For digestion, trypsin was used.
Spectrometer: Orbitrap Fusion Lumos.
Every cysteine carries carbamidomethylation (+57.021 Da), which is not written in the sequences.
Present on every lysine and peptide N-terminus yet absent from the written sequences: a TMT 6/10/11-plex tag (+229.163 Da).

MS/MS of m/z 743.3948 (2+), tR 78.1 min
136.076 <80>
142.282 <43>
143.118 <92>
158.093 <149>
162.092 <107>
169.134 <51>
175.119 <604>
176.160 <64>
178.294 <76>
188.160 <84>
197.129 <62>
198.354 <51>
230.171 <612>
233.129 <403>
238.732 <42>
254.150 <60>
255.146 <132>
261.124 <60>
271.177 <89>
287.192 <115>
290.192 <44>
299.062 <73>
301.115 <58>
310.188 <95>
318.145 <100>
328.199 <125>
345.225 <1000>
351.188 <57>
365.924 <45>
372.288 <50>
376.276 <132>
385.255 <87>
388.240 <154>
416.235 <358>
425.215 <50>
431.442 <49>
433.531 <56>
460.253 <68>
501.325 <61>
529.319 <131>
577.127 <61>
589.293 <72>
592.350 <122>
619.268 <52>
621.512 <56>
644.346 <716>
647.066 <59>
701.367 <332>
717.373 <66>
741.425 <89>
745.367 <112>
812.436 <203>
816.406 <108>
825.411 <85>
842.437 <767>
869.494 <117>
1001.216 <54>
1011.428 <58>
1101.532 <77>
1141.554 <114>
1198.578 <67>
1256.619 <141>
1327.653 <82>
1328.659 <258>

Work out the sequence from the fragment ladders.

From precursor m/z 743.3948 and charge 2+, the neutral mass comes to 1484.775 Da.

Reading the y ions from the C-terminus, with water plus a proton (19.018) as the start:
y1 175.119: +156.101 = R
y3 345.225: +170.106 = a mass that would fit A + V, or G + L/I
y4 460.253: +115.028 = tentatively D
y5 589.293: +129.040 = E
y ion 842.437: +253.144 = a mass that would fit P + R
Last y ion to whole peptide (MH+): 643.35 = residues not identified by this step

Reading from the N-terminal end, the b series starts at a proton (1.007):
b1 287.192: +286.185 = G with the terminal +229.16
b2 416.235: +129.043 = E
b3 529.319: +113.084 = L/I
b4 644.346: +115.027 = D
b5 701.367: +57.021 = G
b ion 1141.554: +440.187 = residues not identified by this step
b ion 1198.578: +57.024 = G
Remainder from the last b ion to MH+ minus water: 269.19 = a mass that would fit L/I + R

The complement of y 589.293 lies 196.13 from b 701.367: a mass that would fit P + V
The complement of y 175.119 lies 113.09 from b 1198.578: L/I

From these steps alone: GELDG<gap 196.13>E<gap 115.028>GLR. L stands for leucine or isoleucine, which have the same mass.

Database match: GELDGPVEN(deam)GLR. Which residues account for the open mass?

196.13 Da is PV, whose residues add up to 196.121.
115.028 Da is N(deam), whose residues add up to 115.027.
Peptide mass: 1484.767 Da (calculated).

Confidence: firm
Fragment matches:
158.093 y1-NH3
169.134 internal PV-CO
175.119 y1
197.129 internal PV
230.171 intact tag
254.150 internal GPV
271.177 y2-NH3
287.192 b1
328.199 y3-NH3
345.225 y3
388.240 a2
416.235 b2
460.253 y4
501.325 a3
529.319 b3
589.293 y5
644.346 b4
701.367 b5
825.411 y8-NH3
842.437 y8
1141.554 b9
1198.578 b10